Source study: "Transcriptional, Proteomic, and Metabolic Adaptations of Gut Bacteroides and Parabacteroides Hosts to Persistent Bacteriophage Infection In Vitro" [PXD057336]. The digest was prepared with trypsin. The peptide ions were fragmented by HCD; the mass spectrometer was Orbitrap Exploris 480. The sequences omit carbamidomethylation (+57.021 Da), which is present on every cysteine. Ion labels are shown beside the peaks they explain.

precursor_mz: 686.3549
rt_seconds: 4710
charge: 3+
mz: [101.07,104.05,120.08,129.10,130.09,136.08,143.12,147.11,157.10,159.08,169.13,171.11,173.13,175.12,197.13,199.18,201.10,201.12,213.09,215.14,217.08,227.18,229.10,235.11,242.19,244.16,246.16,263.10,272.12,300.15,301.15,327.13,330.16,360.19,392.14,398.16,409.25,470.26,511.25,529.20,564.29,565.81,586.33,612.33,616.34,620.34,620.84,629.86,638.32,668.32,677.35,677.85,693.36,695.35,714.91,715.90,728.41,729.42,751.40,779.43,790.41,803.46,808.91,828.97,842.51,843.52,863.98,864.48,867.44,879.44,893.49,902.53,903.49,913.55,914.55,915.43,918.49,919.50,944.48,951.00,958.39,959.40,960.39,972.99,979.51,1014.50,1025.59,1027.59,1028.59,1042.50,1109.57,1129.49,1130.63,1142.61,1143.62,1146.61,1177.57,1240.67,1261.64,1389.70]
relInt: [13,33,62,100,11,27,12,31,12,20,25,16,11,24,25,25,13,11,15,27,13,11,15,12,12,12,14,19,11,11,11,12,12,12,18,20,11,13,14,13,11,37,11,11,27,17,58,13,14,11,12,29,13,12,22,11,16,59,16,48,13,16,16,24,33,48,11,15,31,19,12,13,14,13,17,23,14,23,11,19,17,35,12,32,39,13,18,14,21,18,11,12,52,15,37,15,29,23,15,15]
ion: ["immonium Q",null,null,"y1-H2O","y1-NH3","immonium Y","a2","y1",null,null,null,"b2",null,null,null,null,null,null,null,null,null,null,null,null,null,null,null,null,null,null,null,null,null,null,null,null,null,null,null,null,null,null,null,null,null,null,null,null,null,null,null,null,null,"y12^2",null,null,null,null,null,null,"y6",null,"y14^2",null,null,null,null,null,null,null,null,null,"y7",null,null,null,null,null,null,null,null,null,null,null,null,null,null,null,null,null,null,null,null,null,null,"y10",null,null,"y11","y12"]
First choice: IGNGVNIQDGSVLHTLYEK - fairly confident
PTMs: none; Chemical formula: C90H145N25O30; Bond coverage: 8 of 18; Precursor neutral mass: 2056.043 Da
Further peaks fit a co-eluting peptide: MPDNAIIQEIAR [z=2] - 175.12 -> y1, 246.16 -> y2, 616.34 -> y5, 729.42 -> y6, 842.51 -> y7, 1027.59 -> y9, 1142.61 -> y10